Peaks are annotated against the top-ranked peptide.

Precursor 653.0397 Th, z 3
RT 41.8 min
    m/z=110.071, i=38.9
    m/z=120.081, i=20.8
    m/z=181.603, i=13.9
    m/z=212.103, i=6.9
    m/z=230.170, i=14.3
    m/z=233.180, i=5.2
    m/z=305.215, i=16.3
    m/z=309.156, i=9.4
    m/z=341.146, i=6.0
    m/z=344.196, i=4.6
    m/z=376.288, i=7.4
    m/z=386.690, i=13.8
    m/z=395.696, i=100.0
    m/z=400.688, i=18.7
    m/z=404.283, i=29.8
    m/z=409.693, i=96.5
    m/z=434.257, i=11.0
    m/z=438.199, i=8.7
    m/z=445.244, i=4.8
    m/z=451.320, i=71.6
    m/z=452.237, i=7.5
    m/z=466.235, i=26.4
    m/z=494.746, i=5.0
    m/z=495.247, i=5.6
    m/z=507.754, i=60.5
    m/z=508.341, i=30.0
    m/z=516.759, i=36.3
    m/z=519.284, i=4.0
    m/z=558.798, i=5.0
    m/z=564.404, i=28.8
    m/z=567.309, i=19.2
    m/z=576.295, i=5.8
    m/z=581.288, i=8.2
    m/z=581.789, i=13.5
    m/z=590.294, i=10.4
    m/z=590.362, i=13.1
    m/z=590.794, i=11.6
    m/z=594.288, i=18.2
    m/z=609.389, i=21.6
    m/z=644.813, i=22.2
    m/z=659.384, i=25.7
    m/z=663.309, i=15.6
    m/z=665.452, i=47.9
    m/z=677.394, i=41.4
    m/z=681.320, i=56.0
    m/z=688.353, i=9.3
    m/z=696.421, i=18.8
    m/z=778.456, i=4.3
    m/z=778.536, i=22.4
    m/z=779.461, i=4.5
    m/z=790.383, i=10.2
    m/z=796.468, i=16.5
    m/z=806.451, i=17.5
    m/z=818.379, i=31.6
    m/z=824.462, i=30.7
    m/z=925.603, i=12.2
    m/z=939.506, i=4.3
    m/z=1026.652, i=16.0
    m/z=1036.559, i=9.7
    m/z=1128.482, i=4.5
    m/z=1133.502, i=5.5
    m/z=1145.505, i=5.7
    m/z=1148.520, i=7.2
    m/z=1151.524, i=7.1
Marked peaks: 451.320: y1, 564.404: y2, 665.452: y3, 778.536: y4, 925.603: y5, 1026.652: y6, 434.257: b1, 594.288: b2, 681.320: b3, 818.379: b4, 409.693: b4++, 466.235: b5++, 516.759: b6++, 590.294: b7++, 663.309: b3-H2O, 400.688: b4-H2O++, 507.754: b6-H2O++, 581.288: b7-H2O++, 688.353: b9-H2O++, 790.383: a4, 110.071: imm H, 120.081: imm F, 305.215: whole tag, 590.794: b7++ isotope
Hits:
1. [TMTpro]-EC[Carbamidomethyl]SHITFLTIK[TMTpro] 0.99
Mods: a TMTpro tag on the N-terminus, carbamidomethylation on C2 and a TMTpro tag on K11 | Share of listed intensity explained: 54% | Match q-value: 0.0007 | Precursor neutral mass: 1956.097 Da

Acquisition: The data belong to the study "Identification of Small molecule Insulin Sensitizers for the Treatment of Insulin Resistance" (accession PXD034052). The material is from Mus musculus. Sample conditions: multiplex: pooled TMTpro-16plex channels of mixed experimental conditions. Proteins were cut into peptides with trypsin. Fragment spectra were generated by HCD and measured on Orbitrap Eclipse.